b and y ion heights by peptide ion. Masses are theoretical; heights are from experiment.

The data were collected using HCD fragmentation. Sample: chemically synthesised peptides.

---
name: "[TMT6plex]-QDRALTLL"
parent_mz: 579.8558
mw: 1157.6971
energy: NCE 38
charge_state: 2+
MZ: [132.102, 245.186, 346.234, 350.701, 358.229, 407.243, 457.766, 473.256, 514.309, 629.357, 686.456, 700.394, 801.483, 813.478, 914.526, 1027.610]
abundance: [0.21, 0.36, 0.03, 0.22, 0.16, 0.26, 1.00, 0.56, 0.80, 0.05, 0.50, 0.04, 0.16, 0.09, 0.21, 0.06]
label: ["y1", "y2", "y3", "b4++", "b1", "b5++", "b6++", "b2", "b7++", "b3", "y6", "b4", "y7", "b5", "b6", "b7"]

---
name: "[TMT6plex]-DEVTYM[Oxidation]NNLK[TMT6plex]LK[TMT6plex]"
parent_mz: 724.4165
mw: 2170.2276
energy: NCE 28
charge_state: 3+
MZ: [376.276, 474.240, 489.360, 841.945]
abundance: [1.00, 1.00, 1.00, 1.00]
label: ["y1", "b2", "y2", "b10++"]

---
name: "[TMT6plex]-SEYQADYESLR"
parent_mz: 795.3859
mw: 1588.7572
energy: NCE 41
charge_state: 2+
MZ: [175.119, 288.203, 317.202, 375.235, 446.245, 504.278, 609.308, 667.341, 737.367, 782.368, 808.404, 853.405, 923.431, 981.464, 1086.494, 1144.527, 1215.537, 1273.570, 1302.569]
abundance: [0.67, 0.11, 0.24, 0.38, 0.49, 0.06, 0.35, 1.00, 0.37, 0.07, 0.16, 0.12, 0.91, 0.08, 0.12, 0.18, 0.09, 0.08, 0.04]
label: ["y1", "y2", "b1", "y3", "b2", "y4", "b3", "y5", "b4", "y6", "b5", "y7", "b6", "y8", "b7", "y9", "b8", "y10", "b9"]

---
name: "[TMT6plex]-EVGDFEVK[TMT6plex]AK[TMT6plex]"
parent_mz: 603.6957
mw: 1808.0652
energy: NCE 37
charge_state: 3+
MZ: [359.213, 376.276, 402.789, 447.313, 452.323, 458.281, 515.303, 516.845, 590.379, 630.330, 647.892, 676.403, 681.887, 717.406, 725.937, 777.398, 804.571, 903.639, 906.441, 1005.509, 1032.682, 1179.750]
abundance: [0.93, 0.48, 0.27, 0.44, 0.63, 0.26, 0.08, 0.09, 1.00, 0.71, 0.07, 0.27, 0.19, 0.09, 0.33, 0.09, 0.08, 0.04, 0.19, 0.08, 0.02, 0.01]
label: ["b1", "y1", "y3++", "y2", "y4++", "b2", "b3", "y5++", "y6++", "b4", "y7++", "y8++", "b8++", "b9++", "y9++", "b5", "y3", "y4", "b6", "b7", "y5", "y6"]

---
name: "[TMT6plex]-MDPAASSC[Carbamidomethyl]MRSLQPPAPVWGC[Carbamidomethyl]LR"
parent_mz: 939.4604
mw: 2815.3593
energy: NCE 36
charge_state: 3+
MZ: [175.119, 361.211, 476.238, 505.255, 576.803, 644.328, 668.804, 691.334, 712.320, 715.365, 768.862, 802.397, 832.891, 881.418, 884.461, 887.456, 889.429, 958.493, 965.463, 1049.459, 1051.508, 1055.546, 1063.523, 1087.027, 1122.545, 1152.598, 1156.563, 1171.072, 1228.585, 1280.657, 1321.631, 1393.741, 1480.773, 1664.776]
abundance: [0.08, 0.07, 0.44, 0.02, 0.05, 0.03, 0.02, 0.03, 0.02, 0.05, 0.02, 0.04, 0.15, 0.02, 0.01, 0.08, 0.03, 0.03, 0.09, 0.04, 0.03, 0.10, 0.07, 0.03, 0.02, 0.35, 0.04, 1.00, 0.07, 0.04, 0.02, 0.02, 0.05, 0.01]
label: ["y1", "b1", "b2", "y4", "y10++", "b4", "b10++", "y5", "b11++", "b5", "b12++", "b6", "b13++", "b14++", "y15++", "y7", "b7", "y8", "b16++", "b8", "y18++", "y9", "b18++", "y19++", "y20++", "y10", "b19++", "y21++", "y22++", "y11", "b22++", "y12", "y13", "b13"]

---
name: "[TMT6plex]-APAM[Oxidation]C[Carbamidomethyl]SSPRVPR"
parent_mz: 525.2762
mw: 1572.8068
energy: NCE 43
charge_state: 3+
MZ: [175.119, 272.172, 301.207, 312.701, 356.217, 371.240, 398.260, 399.733, 469.297, 479.748, 602.294, 616.333, 624.394, 637.311, 711.426, 798.458, 958.489]
abundance: [0.46, 0.29, 0.86, 0.19, 0.08, 0.18, 0.05, 0.25, 1.00, 0.14, 0.02, 0.12, 0.07, 0.06, 0.04, 0.02, 0.02]
label: ["y1", "y2", "b1", "y5++", "y6++", "y3", "b2", "y7++", "b3", "y8++", "b9++", "b4", "y5", "y11++", "y6", "y7", "y8"]

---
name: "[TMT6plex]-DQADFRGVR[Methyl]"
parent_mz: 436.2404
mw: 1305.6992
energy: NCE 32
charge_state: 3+
MZ: [189.135, 324.701, 345.197, 345.224, 473.256, 481.762, 544.293, 659.320]
abundance: [0.05, 1.00, 0.02, 0.05, 0.05, 0.04, 0.03, 0.30]
label: ["y1", "y5++", "b1", "y3", "b2", "y8++", "b3", "b4"]

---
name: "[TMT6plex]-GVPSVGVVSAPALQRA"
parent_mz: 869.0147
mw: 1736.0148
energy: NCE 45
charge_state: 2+
MZ: [246.156, 287.192, 374.215, 386.260, 483.313, 487.299, 570.345, 584.346, 655.389, 669.413, 726.435, 813.458, 825.503, 912.526, 924.572, 1011.604, 1068.616, 1167.684, 1254.716, 1351.769]
abundance: [0.03, 1.00, 0.02, 0.39, 0.02, 0.02, 0.10, 0.04, 0.09, 0.04, 0.18, 0.04, 0.07, 0.03, 0.02, 0.02, 0.03, 0.01, 0.02, 0.07]
label: ["y2", "b1", "y3", "b2", "b3", "y4", "b4", "y12++", "y6", "b5", "b6", "y8", "b7", "y9", "b8", "b9", "y11", "y12", "y13", "y14"]